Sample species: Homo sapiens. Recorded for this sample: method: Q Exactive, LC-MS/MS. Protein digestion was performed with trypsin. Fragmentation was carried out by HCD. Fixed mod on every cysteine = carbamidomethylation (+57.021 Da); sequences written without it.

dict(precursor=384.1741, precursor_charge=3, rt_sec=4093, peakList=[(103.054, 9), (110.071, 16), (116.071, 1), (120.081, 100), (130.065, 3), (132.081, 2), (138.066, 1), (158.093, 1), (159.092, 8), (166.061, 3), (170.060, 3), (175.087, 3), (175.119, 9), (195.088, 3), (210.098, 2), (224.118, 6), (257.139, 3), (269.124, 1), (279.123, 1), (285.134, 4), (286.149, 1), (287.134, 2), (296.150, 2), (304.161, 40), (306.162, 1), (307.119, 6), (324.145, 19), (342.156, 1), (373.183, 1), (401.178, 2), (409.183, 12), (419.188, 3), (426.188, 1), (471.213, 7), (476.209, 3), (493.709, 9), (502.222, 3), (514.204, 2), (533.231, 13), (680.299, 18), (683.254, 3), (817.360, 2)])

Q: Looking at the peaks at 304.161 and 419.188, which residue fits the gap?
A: For a gap of 115.027, the match is asparagine (N) with deamidation, with residue mass 115.027.

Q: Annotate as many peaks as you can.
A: y1 175.119, y2 304.161, y3 419.188, y3^2 210.098, y4 476.209, y5 533.231, y6 680.299, y7 817.360, y7^2 409.183, y8^2 502.222, b3 471.213, y1-17 158.093, y2-18 286.149, y2-17 287.134, y3-18 401.178, y8-17^2 493.709, a2 306.162, internal-HF-28 257.139, internal-HF 285.134, internal-WH-28 296.150, internal-WH 324.145, internal-HFG 342.156, immonium H 110.071, immonium F 120.081, immonium W 159.092

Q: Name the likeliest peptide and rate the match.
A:
1. FWHFGGN[+0.9840]ER (0.99)

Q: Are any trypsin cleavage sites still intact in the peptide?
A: None were missed.